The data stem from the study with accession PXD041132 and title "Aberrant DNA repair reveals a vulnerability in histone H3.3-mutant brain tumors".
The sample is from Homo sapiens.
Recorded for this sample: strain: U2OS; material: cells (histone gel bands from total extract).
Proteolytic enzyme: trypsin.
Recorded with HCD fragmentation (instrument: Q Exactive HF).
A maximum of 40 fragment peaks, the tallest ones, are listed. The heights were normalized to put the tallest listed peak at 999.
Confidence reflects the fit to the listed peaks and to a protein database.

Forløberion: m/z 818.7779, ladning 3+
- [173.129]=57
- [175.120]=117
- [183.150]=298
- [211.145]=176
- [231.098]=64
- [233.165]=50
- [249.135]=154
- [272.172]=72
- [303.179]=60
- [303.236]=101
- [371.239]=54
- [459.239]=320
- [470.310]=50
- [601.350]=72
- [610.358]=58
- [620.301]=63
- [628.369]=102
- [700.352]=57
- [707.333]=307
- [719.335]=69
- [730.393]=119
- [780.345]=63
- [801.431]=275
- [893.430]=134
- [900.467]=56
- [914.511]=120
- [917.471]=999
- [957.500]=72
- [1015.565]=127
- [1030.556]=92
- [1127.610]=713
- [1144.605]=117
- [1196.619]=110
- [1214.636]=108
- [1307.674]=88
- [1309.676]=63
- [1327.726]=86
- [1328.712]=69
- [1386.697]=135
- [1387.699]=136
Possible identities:
* ETNELLKELGSLPLPLSTSEQR, 99%
Mods: none
Chemical formula: C106H180N28O38
Calculated monoisotopic mass: 2453.3013 Da
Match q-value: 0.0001
Protein: Syntaxin-12 (STX12, Q86Y82)
Residues: 76-97
Organism: Homo sapiens
Precursor neutral mass: 2453.312 Da
Residues whose order the peaks leave open: E1-T2, N3-L6, K7-E8, L9-G10, P15-L16, T18-E20
Matched peaks: 175.12 (y1 +R), 303.18 (y2 +Q), 620.30 (y5 +TSE), 707.33 (y6 +S), 917.47 (y8 +PL), 459.24 (y8^2+), 1030.56 (y9 +L), 231.10 (b2 +ET), 700.35 (b6), 957.50 (b8 +KE), 1127.61 (b10 +LG), 1214.64 (b11 +S), 1327.73 (b12 +L), 1196.62 (b11-H2O), 183.15 (int. LP-CO), 211.15 (int. LP)
Probably mixed in: LNHNDWIKQYETLAEMVVPR (3+), giving 272.17 (y2), 371.24 (y3), 470.31 (y4), 601.35 (y5), 730.39 (y6), 780.35 (b6), 801.43 (y7), 893.43 (b7), 914.51 (y8), 1015.57 (y9), 1144.61 (y10), 1307.67 (y11)